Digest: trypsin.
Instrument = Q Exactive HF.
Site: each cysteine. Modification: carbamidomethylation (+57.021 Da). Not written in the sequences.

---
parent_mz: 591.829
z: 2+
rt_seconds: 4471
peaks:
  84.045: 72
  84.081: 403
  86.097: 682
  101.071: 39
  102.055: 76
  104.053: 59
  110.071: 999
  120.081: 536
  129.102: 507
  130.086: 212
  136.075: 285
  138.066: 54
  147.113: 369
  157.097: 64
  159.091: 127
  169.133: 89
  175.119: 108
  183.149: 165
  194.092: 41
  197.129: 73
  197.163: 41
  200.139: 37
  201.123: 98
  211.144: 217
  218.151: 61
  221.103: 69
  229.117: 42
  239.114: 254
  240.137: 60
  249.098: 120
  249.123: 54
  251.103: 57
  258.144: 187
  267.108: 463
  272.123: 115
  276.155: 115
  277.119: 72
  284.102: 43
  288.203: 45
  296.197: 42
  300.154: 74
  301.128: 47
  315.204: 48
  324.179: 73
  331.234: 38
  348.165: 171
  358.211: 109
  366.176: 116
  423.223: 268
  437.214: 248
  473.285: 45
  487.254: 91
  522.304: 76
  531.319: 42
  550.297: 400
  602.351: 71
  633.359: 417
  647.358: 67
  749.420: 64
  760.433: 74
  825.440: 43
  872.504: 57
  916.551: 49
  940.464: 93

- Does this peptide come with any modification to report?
  Negative.

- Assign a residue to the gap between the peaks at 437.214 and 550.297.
  The observed gap, 113.083, agrees with the residue mass of leucine or isoleucine (L/I), 113.084.

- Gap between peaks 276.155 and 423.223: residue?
  Gap 147.068: phenylalanine (F), residue mass 147.068.

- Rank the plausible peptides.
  {"HEVAIPIFEK": "99%"}

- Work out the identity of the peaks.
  [(147.113, "y1 +K"), (276.155, "y2 +E"), (423.223, "y3 +F"), (633.359, "y5 +PI"), (916.551, "y8 +VAI"), (267.108, "b2 +HE"), (366.176, "b3 +V"), (437.214, "b4 +A"), (550.297, "b5 +I"), (324.179, "b6^2+ +P"), (760.433, "b7 +I"), (129.102, "y1-18"), (130.086, "y1-17"), (258.144, "y2-18"), (249.098, "b2-18"), (348.165, "b3-18"), (239.114, "a2"), (522.304, "a5"), (183.149, "int. IP-28"), (201.123, "int. EV-28"), (211.144, "int. IP"), (229.117, "int. EV"), (249.123, "int. FE-28"), (277.119, "int. FE"), (300.154, "int. EVA"), (358.211, "int. PIF"), (487.254, "int. PIFE"), (84.045, "immonium E-18"), (84.081, "immonium K-17"), (86.097, "immonium L/I"), (102.055, "immonium E"), (110.071, "immonium H"), (120.081, "immonium F")]

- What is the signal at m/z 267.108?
  Assignment for m/z 267.108: b2, i.e. the first 2 residues (HE), charge 1+.